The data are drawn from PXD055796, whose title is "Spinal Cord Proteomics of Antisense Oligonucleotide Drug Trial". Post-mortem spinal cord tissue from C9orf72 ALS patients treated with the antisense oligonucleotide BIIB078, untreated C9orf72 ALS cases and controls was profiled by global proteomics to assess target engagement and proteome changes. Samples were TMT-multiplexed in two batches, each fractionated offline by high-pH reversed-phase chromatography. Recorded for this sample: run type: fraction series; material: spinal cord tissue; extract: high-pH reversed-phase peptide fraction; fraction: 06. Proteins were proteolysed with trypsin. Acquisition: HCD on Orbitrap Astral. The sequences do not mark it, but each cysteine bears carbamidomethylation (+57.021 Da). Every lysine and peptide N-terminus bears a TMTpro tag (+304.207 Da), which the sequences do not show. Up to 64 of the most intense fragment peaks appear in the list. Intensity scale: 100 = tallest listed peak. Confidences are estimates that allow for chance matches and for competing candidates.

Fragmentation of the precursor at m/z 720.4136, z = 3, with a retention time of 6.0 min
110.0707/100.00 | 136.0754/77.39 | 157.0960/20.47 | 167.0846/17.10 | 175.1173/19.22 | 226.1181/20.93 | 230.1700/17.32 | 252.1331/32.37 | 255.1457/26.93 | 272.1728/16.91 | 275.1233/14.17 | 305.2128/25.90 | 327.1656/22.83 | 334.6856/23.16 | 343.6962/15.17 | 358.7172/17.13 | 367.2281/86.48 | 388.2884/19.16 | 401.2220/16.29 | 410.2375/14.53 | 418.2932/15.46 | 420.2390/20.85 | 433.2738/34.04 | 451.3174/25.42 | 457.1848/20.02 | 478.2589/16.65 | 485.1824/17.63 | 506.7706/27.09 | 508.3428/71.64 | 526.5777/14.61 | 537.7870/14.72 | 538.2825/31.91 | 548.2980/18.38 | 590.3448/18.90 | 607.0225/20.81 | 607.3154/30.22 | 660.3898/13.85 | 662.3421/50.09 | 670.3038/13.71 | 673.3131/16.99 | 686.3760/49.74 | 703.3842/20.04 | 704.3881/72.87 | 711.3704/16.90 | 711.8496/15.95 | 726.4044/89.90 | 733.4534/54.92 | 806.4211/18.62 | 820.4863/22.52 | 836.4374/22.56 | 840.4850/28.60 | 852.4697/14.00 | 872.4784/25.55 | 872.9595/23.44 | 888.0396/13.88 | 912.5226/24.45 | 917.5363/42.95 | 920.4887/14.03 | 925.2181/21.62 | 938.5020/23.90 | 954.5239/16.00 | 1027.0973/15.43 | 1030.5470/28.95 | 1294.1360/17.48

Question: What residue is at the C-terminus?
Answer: Lysine (K).

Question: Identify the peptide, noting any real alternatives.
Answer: GAPSSPATGVLPSPQGK, firm

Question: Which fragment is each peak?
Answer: 451.3174 is y1 +K; 508.3428 is y2 +G; 733.4534 is y4 +PQ; 367.2281 is y4 2+; 820.4863 is y5 +S; 917.5363 is y6 +P; 433.2738 is b2 +GA; 704.3881 is b5 +PSS; 872.4784 is b7 +PA; 1030.5470 is b9 +TG; 358.7172 is y4-NH3 2+; 686.3760 is b5-H2O; 327.1656 is internal-PATG; 305.2128 is tag ion